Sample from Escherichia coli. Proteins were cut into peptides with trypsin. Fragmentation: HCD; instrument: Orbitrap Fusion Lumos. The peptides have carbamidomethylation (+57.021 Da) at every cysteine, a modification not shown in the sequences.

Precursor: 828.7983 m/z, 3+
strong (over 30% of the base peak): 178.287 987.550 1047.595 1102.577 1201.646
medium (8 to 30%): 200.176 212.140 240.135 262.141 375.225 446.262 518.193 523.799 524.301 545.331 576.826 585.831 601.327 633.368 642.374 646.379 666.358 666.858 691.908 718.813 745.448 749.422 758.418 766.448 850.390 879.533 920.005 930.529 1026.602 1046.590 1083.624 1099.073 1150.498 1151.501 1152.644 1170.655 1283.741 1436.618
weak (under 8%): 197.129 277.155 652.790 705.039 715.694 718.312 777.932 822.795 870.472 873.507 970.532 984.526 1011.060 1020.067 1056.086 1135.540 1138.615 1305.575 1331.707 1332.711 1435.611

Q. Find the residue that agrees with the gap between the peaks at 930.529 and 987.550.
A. Spacing 57.021 -> glycine (G), residue mass 57.021.

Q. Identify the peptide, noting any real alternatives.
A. KPLANELLFGSLVDGGQVTVALDK
Estimated probability: 0.99
Lower-ranked matches: none in contention

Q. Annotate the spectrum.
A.
197.129: b4-NH3^2+
262.141: y2
375.225: y3
446.262: y4
545.331: y5
576.826: b11-H2O^2+
585.831: b11^2+
601.327: y12^2+
633.368: b12-H2O^2+
642.374: b12^2+
646.379: y6
691.908: b13^2+
745.448: y7
749.422: b14^2+
766.448: b7
777.932: b15^2+
822.795: parent-H2O^3+
870.472: b17^2+
873.507: y8
879.533: b8
920.005: b18^2+
930.529: y9
970.532: b19^2+
987.550: y10
1011.060: b20-H2O^2+
1020.067: b20^2+
1026.602: b9
1083.624: b10
1102.577: y11
1152.644: b11-H2O
1170.655: b11
1201.646: y12
1283.741: b12

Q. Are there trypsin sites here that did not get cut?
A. No.

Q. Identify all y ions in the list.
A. y2, y3, y4, y5, y6, y7, y8, y9, y10, y11 and y12.